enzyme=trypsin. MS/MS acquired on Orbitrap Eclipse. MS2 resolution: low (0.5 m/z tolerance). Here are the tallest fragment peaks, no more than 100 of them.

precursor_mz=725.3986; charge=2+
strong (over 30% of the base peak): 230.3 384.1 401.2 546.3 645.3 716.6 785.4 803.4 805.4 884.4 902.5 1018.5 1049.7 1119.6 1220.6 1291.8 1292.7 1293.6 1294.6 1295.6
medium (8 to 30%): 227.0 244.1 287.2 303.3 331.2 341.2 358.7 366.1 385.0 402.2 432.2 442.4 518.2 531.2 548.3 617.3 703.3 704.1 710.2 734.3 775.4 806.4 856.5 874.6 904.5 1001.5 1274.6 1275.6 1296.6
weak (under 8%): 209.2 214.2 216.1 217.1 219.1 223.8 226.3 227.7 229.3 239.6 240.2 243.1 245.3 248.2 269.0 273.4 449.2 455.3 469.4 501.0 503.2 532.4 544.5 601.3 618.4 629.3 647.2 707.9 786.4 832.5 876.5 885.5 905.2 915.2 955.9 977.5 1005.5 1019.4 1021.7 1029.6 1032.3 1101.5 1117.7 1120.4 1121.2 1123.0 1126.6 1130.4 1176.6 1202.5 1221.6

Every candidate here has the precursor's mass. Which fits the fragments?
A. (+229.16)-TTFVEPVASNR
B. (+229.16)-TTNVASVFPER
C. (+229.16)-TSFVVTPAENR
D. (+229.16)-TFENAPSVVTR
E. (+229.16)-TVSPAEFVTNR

Answer: B

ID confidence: 99%
Annotation: 287.2 [y2-NH3]; 303.3 [a1]; 331.2 [b1]; 401.2 [y3]; 402.2 [y3 M+1]; 432.2 [b2]; 518.2 [a3]; 531.2 [y4-NH3]; 546.3 [b3]; 548.3 [y4]; 617.3 [a4]; 629.3 [y5-H2O]; 645.3 [b4]; 716.6 [prec-H2O(2+)]; 734.3 [y6]; 785.4 [b6-H2O]; 803.4 [b6]; 805.4 [y7]; 806.4 [y7 M+1]; 874.6 [a7]; 902.5 [b7]; 904.5 [y8]; 1001.5 [y9-NH3]; 1018.5 [y9]; 1019.4 [y9 M+1]; 1049.7 [b8]; 1101.5 [y10-H2O]; 1119.6 [y10]; 1120.4 [y10 M+1]; 1275.6 [b10]